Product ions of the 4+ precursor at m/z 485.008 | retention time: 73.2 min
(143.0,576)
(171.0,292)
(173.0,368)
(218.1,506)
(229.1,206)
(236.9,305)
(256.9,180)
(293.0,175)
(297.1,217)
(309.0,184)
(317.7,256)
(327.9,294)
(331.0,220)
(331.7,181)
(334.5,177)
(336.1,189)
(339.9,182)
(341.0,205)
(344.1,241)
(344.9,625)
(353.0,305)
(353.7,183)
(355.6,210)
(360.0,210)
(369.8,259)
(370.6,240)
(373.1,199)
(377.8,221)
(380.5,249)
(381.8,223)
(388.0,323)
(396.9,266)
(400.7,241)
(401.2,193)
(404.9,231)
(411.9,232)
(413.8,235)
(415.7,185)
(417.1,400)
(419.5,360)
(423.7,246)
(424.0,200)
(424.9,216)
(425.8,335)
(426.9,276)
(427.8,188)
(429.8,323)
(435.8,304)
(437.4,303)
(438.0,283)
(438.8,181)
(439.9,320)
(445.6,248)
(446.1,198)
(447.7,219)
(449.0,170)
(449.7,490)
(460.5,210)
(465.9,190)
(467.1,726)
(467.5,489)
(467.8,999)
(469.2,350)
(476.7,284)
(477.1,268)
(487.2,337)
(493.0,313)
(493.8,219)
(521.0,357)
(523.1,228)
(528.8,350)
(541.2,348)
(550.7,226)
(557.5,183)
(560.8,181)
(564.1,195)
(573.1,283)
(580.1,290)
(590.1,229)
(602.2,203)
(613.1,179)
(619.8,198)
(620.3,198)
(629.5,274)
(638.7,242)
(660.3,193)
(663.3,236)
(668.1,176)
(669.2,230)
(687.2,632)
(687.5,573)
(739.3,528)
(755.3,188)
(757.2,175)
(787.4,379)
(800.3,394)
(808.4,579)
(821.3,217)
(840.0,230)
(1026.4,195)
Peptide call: SGLSNVHPVLIDSERDAK (fairly confident, 95%)
Molecular formula: C82H137N25O29
Backbone bonds with an ion: 4 of 17
Protein: RsmB/NOP family class I SAM-dependent RNA methyltransferase (sun1, Q0K7A5)
Protein positions: 315-332
Taxon: Cupriavidus necator
Neutral mass: 1936.003 Da
Residues whose order the peaks leave open: S1-P8, L10-S13, E14-D16, A17-K18
Peaks accounted for: y2 at 218.1; b8(2+) at 396.9; b9(2+) at 446.1; b13(2+) at 660.3

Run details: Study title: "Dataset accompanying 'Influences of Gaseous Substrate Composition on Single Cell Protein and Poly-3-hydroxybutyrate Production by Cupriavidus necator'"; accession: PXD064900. Sample organism: Cupriavidus necator H16. The sample: strain: H16 (ATCC 17699); material: cell pellet; medium: defined minimal medium DSM 55 modified. Digestion was done with trypsin. Acquisition was done on Orbitrap Fusion Lumos. Expect fragment mass errors of up to 0.5 m/z.